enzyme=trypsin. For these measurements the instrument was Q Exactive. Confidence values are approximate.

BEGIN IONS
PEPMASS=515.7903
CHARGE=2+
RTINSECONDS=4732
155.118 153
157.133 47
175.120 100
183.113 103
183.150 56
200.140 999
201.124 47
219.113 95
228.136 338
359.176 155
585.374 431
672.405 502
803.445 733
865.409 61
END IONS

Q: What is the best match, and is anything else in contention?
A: NLMSPILSR
ID confidence: near certain, 99%

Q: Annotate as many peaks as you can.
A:
175.120 y1
585.374 y5
672.405 y6
803.445 y7
228.136 b2
359.176 b3
200.140 a2
183.113 internal LS-H2O
201.124 internal LS

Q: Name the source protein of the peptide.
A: Small multi-drug export protein (THAPSDRAFT_33466, B8BZQ1, Thalassiosira pseudonana), residues 56 to 64.

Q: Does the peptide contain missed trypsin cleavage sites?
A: No.